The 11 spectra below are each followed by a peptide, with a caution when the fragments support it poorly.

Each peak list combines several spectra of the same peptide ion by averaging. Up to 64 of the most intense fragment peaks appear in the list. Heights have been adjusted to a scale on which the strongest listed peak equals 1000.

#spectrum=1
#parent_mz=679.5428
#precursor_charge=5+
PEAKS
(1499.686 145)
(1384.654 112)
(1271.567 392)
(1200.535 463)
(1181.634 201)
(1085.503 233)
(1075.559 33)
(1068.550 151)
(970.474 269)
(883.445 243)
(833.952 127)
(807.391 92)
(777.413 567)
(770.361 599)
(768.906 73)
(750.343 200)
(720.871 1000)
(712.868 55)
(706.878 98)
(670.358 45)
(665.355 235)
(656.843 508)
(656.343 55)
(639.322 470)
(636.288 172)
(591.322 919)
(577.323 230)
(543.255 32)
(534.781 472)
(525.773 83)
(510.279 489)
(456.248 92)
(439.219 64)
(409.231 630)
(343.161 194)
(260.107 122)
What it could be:
  KSLIAGHMTEIMQLLN[Deamidated]LDLADDSLMETPHR - 0.99
Mods: deamidation on N16
Source protein: GTP cyclohydrolase 1 (folE, P0A6T5)
Fragment assignments: 720.871 is b_13++, 591.322 is b_11++, 409.231 is y_3, 770.361 is y_6, 777.413 is b_14++, 656.843 is b_12++, 510.279 is y_4, 534.781 is b_10++, 639.322 is y_5, 1200.535 is y_10, 1271.567 is y_11, 970.474 is y_8, 883.445 is y_7, 1085.503 is y_9, 1181.634 is b_11, 750.343 is y_13++, 636.288 is y_11++, 1068.550 is b_10, 1499.686 is y_13, 833.952 is b_15++, 260.107 is internal MQ, 1384.654 is y_12, 525.773 is b_10-H2O++, 768.906 is b_14-NH3++, 543.255 is y_9++

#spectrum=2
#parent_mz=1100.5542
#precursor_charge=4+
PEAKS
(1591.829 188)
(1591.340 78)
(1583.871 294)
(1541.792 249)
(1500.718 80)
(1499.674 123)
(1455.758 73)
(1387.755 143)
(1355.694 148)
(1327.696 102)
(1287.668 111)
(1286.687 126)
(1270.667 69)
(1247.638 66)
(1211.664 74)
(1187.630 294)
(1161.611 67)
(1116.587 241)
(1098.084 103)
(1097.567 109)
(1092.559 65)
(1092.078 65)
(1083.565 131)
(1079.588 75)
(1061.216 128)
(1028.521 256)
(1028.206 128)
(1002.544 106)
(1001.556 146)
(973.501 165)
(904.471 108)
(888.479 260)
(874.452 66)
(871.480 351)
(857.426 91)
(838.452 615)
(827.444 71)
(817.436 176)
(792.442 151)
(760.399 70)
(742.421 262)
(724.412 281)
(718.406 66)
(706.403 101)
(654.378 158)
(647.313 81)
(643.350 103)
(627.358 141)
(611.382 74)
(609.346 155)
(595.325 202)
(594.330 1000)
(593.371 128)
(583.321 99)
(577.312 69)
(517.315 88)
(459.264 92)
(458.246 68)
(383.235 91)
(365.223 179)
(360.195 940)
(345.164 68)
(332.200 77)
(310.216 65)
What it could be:
  LFAEEGLN[Deamidated]VMLVGDSLGMTVQGHDSTLPVTVADIAYHTAAVR - 0.90
Mods: deamidation on N8
Fragment assignments: 594.330 is y_11++, 1187.630 is y_11, 1583.871 is y_15, 888.479 is y_8, 1541.792 is y_30++, 1116.587 is y_10, 1591.829 is y_31++ iso1, 817.436 is y_7, 654.378 is y_6, 792.442 is y_15++, 1355.694 is y_26++, 1001.556 is y_9, 1387.755 is y_13, 1061.216 is y_31+++, 1028.206 is y_30+++, 1286.687 is y_12, 1097.567 is y_21++, 1002.544 is y_9 iso1, 1098.084 is y_21++ iso1, 583.321 is internal PVTVAD, 857.426 is b_8-H2O, 517.315 is y_5, 647.313 is b_6, 1591.340 is y_31++, 332.200 is b_3, 1455.758 is y_28++, 760.399 is b_7, 1270.667 is y_37+++, 1161.611 is y_22++, 310.216 is internal LPV

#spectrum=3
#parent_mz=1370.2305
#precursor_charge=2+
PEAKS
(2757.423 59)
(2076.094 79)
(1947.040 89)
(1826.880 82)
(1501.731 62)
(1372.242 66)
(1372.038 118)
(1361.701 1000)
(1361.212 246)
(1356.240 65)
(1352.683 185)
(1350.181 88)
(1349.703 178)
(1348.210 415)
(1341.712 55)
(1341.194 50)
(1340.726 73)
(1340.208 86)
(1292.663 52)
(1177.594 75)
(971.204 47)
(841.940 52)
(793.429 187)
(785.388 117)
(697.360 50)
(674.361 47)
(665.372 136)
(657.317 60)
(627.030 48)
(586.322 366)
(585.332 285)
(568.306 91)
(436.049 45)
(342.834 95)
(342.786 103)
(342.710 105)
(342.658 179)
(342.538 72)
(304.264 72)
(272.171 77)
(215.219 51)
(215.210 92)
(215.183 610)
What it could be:
  LAASPLTNKPQTPSRPASEQPPAQPR - 0.60
Fragment assignments: 1361.212 is precursor-H2O++, 793.429 is y_7, 665.372 is y_6, 1947.040 is b_19, 272.171 is y_2, 1177.594 is y_11

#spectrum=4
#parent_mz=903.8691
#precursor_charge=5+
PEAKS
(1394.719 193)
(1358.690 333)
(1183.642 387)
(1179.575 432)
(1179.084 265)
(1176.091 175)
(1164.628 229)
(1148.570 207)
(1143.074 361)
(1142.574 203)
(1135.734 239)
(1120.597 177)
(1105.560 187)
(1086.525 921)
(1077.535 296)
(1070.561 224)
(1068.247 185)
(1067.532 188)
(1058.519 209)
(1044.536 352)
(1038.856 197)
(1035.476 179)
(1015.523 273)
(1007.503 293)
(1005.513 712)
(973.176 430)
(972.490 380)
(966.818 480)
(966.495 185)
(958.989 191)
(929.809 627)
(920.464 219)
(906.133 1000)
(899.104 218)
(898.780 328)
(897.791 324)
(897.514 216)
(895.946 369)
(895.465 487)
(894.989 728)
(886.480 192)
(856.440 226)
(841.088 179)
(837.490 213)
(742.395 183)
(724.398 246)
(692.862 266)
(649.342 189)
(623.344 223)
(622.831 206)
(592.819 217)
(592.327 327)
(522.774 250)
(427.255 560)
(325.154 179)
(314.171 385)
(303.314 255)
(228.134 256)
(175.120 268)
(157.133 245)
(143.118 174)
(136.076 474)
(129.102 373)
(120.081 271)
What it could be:
  KILQDEGLM[Oxidation]ISASVVQAPVFYGHAQMVNFEALRPLAAEEAR - 0.90
Mods: oxidation on M9
Source protein: USG-1 protein (usg, P08390)
Fragment assignments: 906.133 is y_24+++, 1005.513 is y_27+++, 929.809 is y_25+++, 136.076 is immonium Y, 314.171 is internal EAL, 972.490 is y_26+++, 1044.536 is b_9, 1358.690 is y_24++, 120.081 is immonium F, 175.120 is y_1, 692.862 is b_13-H2O++, 522.774 is b_9++, 856.440 is y_8, 897.514 is b_8, 622.831 is b_11++, 649.342 is b_12-H2O++, 1067.532 is y_29+++, 1105.560 is y_20++

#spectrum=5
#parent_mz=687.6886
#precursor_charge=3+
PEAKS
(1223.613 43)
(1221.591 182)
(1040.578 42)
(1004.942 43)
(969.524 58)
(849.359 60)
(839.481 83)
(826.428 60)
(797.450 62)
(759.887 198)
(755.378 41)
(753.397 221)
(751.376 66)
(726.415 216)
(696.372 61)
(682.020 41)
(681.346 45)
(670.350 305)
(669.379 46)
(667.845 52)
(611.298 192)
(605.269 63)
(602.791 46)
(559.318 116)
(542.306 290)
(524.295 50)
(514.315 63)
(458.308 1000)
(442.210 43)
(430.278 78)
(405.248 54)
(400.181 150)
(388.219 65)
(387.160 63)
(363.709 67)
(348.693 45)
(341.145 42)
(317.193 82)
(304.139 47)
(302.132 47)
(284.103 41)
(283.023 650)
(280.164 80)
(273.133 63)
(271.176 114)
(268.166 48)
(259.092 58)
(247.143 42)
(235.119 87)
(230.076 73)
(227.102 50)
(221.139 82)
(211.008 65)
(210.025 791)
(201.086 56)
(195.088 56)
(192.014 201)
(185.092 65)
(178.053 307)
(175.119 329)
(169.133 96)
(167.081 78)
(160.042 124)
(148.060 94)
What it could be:
  KLYHPSLPEN[Deamidated]QGHEIAAR - 0.99
Mods: deamidation on N10
Source protein: Cystathionine gamma-synthase (metB, P00935)
Fragment assignments: 175.119 is y_1, 542.306 is b_4, 753.397 is y_7, 559.318 is y_5, 839.481 is b_7, 317.193 is y_3, 280.164 is y_5++, 430.278 is y_4, 363.709 is b_6++, 751.376 is y_14-H2O++, 388.219 is b_3-NH3, 514.315 is a_4, 696.372 is y_6, 405.248 is b_3, 524.295 is b_4-H2O, 602.791 is y_11-H2O++, 348.693 is y_6++, 682.020 is precursor-NH3+++

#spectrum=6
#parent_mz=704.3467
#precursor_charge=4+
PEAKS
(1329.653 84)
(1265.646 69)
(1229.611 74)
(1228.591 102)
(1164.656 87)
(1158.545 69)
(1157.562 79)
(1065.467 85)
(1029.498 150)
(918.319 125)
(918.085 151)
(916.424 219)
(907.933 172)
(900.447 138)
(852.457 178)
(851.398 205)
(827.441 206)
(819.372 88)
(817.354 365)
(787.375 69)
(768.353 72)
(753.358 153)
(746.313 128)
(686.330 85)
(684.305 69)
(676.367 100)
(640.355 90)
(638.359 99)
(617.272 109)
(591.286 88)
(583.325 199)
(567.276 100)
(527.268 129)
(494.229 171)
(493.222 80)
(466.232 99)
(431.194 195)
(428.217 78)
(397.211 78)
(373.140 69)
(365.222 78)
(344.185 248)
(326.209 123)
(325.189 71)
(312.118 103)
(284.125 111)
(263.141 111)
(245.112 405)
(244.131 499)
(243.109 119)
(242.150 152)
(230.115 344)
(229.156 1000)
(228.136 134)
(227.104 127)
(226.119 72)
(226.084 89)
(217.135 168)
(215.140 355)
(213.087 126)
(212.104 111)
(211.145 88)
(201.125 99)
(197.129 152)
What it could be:
  LGAMATIN[Deamidated]QVIDQETAQLVAEEM[Oxidation]GHK - 0.90
Mods: deamidation on N8 and oxidation on M23
Source protein: Translation initiation factor IF-2 (infB, P0A705)
Fragment assignments: 817.354 is y_7, 916.424 is y_8, 851.398 is y_15++, 907.933 is y_16++, 753.358 is y_7-CH4SO, 242.150 is b_3, 1029.498 is y_9, 527.268 is b_6-H2O, 746.313 is y_6, 617.272 is y_5, 640.355 is b_7-H2O, 1329.653 is y_12, 1157.562 is y_10, 1265.646 is y_12-CH4SO, 373.140 is internal DQE

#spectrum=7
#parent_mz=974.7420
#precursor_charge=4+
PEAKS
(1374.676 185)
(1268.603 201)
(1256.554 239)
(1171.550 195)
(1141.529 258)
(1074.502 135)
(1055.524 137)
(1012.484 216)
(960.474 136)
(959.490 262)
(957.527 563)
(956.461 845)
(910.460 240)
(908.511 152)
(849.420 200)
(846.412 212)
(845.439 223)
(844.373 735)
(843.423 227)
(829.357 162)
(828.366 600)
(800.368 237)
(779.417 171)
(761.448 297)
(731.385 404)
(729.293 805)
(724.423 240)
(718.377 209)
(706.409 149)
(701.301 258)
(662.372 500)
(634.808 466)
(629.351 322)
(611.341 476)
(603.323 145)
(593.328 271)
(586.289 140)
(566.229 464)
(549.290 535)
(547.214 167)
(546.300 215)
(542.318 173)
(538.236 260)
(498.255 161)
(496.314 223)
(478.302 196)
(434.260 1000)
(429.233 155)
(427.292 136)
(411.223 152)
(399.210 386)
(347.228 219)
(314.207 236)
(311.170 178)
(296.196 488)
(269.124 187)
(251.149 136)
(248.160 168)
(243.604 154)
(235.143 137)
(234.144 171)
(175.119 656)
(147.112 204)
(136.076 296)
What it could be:
  KGGPLADGIVITPSHNPPEDGGIKYNPPN[Deamidated]GGPADTNVTK - 0.70
  KGGPLADGIVITPSHNPPEDGGIKYNPPNGGPADTN[Deamidated]VTK - 0.20
Source protein: Phosphoglucomutase (pgm, P36938)
Fragment assignments (top candidate): 634.808 is y_13++, 136.076 is immonium Y, 959.490 is y_10, 845.439 is y_8, 347.228 is y_3, 147.112 is y_1, 1268.603 is y_13, 1171.550 is y_12, 311.170 is b_7-H2O++, 779.417 is b_16++, 248.160 is y_2, 908.511 is b_10, 586.289 is y_12++, 1055.524 is b_22++, 1074.502 is y_11

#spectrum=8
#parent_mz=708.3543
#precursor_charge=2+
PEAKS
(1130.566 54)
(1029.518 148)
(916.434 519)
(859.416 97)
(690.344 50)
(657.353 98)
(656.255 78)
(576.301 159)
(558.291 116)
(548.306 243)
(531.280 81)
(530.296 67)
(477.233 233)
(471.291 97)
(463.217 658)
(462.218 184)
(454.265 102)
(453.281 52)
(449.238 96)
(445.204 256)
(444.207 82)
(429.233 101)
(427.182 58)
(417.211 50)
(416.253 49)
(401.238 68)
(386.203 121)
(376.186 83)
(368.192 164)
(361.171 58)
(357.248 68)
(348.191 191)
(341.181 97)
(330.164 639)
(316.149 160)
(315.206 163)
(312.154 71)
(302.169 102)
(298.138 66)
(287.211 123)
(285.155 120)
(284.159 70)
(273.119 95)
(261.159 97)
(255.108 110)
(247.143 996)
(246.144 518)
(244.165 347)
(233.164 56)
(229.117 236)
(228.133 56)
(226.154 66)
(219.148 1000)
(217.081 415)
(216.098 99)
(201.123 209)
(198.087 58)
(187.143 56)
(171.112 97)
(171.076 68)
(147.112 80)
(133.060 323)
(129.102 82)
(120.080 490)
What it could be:
  LGN[Deamidated]TLGSDGENLPK - 0.90
Mods: deamidation on N3
Source protein: Type I restriction enzyme EcoKI methylase subunit (hsdM, P08957)
Fragment assignments: 916.434 is y_9, 244.165 is y_2, 1029.518 is y_10, 454.265 is y_4-NH3, 657.353 is y_6, 471.291 is y_4, 171.112 is b_2, 859.416 is y_8, 129.102 is y_1-H2O, 147.112 is y_1, 357.248 is y_3, 226.154 is y_2-H2O, 1130.566 is y_11, 453.281 is y_4-H2O

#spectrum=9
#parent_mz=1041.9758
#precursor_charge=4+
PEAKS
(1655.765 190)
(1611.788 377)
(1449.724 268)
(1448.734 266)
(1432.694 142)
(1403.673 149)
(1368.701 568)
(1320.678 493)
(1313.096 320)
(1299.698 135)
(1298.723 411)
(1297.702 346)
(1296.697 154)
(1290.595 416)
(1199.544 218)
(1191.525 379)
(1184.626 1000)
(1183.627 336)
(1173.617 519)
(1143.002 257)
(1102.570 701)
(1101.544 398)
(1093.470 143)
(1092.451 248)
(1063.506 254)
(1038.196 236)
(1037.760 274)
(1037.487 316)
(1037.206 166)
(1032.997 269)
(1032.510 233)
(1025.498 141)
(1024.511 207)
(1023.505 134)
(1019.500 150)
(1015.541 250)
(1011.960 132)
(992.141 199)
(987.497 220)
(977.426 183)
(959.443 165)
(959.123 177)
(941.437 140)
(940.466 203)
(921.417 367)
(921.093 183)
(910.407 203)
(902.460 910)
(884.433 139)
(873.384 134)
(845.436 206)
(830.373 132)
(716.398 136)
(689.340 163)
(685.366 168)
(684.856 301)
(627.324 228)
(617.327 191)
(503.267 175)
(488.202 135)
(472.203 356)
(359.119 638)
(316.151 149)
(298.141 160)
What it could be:
  KPN[Deamidated]YHADDIAAAC[Carbamidomethyl]DTLHEFDLPEHLVVDFSHGNC[Carbamidomethyl]QK - 0.90
Mods: deamidation on N3, carbamidomethylation on C13 and carbamidomethylation on C34
Source protein: Phospho-2-dehydro-3-deoxyheptonate aldolase, Trp-sensitive (aroH, P00887)
Fragment assignments: 1290.595 is y_11, 1191.525 is y_10, 921.417 is b_24+++, 1313.096 is b_23++, 1037.487 is y_27+++, 1037.760 is precursor-NH3++++, 1063.506 is b_28+++, 1092.451 is y_9, 627.324 is y_16+++, 940.466 is y_16++, 992.141 is b_26+++, 977.426 is y_8, 959.123 is b_25+++, 959.443 is y_8-H2O, 1403.673 is y_12, 1093.470 is y_9 iso1, 830.373 is y_7

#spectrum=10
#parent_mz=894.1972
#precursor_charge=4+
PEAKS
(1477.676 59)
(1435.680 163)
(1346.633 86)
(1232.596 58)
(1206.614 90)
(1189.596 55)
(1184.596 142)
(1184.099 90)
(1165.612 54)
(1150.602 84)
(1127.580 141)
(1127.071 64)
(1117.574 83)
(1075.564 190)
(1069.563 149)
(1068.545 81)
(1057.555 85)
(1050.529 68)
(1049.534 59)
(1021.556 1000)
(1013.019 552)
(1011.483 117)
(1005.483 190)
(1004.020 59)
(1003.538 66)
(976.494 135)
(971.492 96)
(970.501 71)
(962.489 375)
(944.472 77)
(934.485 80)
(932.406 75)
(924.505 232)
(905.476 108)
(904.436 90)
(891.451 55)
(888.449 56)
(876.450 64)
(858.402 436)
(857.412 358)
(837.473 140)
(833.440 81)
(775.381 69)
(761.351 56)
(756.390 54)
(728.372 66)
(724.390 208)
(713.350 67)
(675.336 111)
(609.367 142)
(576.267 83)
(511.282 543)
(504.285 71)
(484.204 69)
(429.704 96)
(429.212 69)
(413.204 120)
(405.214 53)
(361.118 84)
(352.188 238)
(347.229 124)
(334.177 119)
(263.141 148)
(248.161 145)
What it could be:
  LAVGYTLDELMN[Deamidated]DITGGRTPASFEPSIDYVVTK - 0.99
Mods: deamidation on N12
Source protein: Carbamoyl phosphate synthase large chain (carB, P00968)
Fragment assignments: 1021.556 is y_9, 1013.019 is y_19++, 511.282 is y_9++, 962.489 is b_9, 924.505 is y_8, 724.390 is y_6, 1075.564 is b_10, 1069.563 is y_20++, 263.141 is internal YV, 248.161 is y_2, 609.367 is y_5, 1184.596 is y_22++, 1127.580 is y_21++ iso1, 837.473 is y_7, 347.229 is y_3, 413.204 is internal PSID, 675.336 is internal PSIDYV, 905.476 is y_16++, 1206.614 is b_11, 1057.555 is b_10-H2O, 1150.602 is y_10, 576.267 is internal PSIDY, 833.440 is b_8, 934.485 is a_9, 944.472 is b_9-H2O, 504.285 is b_5, 728.372 is y_13++, 1003.538 is y_9-H2O, 1127.071 is y_21++, 1004.020 is y_19-H2O++

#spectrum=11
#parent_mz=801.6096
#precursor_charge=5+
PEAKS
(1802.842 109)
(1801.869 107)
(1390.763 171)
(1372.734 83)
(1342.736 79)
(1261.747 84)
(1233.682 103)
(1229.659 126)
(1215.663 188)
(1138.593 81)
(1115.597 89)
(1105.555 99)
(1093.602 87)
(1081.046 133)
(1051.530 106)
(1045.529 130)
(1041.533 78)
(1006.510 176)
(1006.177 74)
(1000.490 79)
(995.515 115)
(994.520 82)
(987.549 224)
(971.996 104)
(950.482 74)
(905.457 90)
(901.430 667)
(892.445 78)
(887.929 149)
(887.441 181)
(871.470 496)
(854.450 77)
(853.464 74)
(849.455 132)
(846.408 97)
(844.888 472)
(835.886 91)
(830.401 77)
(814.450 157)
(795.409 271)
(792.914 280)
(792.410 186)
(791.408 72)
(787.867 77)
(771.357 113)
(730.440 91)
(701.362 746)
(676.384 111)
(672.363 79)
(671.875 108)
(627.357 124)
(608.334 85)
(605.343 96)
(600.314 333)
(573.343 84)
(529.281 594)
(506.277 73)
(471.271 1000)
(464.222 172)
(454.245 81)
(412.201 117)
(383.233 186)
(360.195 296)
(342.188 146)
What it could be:
  LFNN[Deamidated]KPDEHLDYSNIPTVVFSHPPIGTVGLTEPQAR - 0.45
  LFN[Deamidated]NKPDEHLDYSNIPTVVFSHPPIGTVGLTEPQAR - 0.40
Source protein: Glutathione reductase (gor, P06715)
Fragment assignments (top candidate): 471.271 is y_4, 701.362 is y_6, 901.430 is b_15++, 871.470 is y_8, 844.888 is b_14++, 600.314 is y_5, 1215.663 is y_23++, 814.450 is y_7, 1801.869 is b_15, 835.886 is b_14-H2O++, 1093.602 is y_21-NH3++, 454.245 is y_4-NH3, 1000.490 is b_17++, 787.867 is b_13++, 830.401 is b_7, 854.450 is y_8-NH3, 853.464 is y_8-H2O

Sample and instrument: The sample comes from Escherichia coli. Fragmented using HCD.